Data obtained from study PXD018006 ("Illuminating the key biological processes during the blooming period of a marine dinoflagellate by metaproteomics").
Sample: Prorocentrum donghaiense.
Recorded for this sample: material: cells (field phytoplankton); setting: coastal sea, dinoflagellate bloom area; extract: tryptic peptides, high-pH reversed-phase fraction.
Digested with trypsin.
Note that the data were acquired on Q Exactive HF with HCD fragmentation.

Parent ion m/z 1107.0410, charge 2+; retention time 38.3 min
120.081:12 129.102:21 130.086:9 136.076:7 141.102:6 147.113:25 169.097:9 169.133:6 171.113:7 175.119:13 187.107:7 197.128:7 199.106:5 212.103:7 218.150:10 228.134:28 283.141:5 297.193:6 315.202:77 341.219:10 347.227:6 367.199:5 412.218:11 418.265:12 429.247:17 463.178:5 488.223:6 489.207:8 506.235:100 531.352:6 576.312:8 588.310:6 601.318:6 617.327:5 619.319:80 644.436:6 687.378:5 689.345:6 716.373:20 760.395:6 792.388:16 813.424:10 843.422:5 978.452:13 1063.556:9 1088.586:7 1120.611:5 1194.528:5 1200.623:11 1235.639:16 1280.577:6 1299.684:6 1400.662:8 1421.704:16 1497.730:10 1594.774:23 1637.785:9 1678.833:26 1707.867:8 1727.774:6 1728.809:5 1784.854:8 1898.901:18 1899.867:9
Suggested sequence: RSFDIPPPPIDADSEFNPAK [0.90]
Mods: none | Molecular formula: C100H149N25O32 | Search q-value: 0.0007 | Precursor neutral mass: 2212.067 Da | Order not fixed by the main ion series: R1-D4, P8-I10, A12-D13, S14-E15
Peak identities: 506.24 b4, 619.32 b5, 315.20 y3, 147.11 y1, 1594.77 y15, 129.10 y1-H2O, 716.37 b6, 1898.90 b17, 429.25 y4, 1235.64 b11, 1421.70 b13, 792.39 y7, 978.45 y9, 120.08 immonium F, 412.22 y4-NH3, 813.42 b7, 1497.73 y14, 218.15 y2, 169.10 int PA, 1637.79 b15, 130.09 y1-NH3, 1707.87 y16, 576.31 y5, 1784.85 b16, 489.21 b4-NH3, 1400.66 y13, 212.10 int NP, 488.22 b4-H2O, 297.19 y3-H2O, 141.10 int PA-CO, 1120.61 b10, 283.14 int NPA, 617.33 int PPPPID